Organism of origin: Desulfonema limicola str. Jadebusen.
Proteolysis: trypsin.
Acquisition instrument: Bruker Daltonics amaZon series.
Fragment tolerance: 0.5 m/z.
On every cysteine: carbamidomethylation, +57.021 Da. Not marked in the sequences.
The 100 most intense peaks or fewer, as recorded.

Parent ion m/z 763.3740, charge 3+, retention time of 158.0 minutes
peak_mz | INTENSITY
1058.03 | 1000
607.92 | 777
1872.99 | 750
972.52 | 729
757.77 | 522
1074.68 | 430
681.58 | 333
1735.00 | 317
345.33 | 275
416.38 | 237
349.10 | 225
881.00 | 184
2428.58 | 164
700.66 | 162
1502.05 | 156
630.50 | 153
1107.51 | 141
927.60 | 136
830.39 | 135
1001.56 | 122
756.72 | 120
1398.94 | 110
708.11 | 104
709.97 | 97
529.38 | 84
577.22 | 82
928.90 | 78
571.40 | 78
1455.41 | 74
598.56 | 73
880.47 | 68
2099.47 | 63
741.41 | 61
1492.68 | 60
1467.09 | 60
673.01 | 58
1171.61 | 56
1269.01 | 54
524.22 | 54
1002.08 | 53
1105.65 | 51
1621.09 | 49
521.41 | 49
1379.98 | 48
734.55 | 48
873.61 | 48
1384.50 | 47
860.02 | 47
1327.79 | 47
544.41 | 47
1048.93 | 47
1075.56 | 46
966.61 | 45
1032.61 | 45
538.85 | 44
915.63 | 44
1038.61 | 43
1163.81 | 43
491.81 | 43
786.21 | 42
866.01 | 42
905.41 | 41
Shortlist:
#1 DHGMIPLYFPEDDQTLAGIR (0.90)
Formula: C102H154N26O32S
Calculated mass: 2287.0943 Da
Matched intensity: 55%
Bond coverage: 9 of 19
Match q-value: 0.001
Protein match: Trimethylamine methyltransferase (dnl_48550, A0A975BC13)
Organism: Desulfonema limicola
Observed mass: 2287.100 Da
Stretches of unproven order: D1-I5, P6-Y8, E11-D12, D13-Q14, G18-R20
Labelled peaks: 345.33 y3+ | 416.38 y4+ | 529.38 y5+ | 630.50 y6+ | 873.61 y8+ | 607.92 y11++ | 681.58 y12++ | 1735.00 y15+ | 927.60 b8+ | 1074.68 b9+ | 1171.61 b10+ | 708.11 b12++ | 880.47 b15++ | 1872.99 b16+ | 972.52 b17++ | 915.63 y16-H2O++ | 577.22 b10-H2O++ | 757.77 prec-H2O+++ | 1075.56 b9+ M+1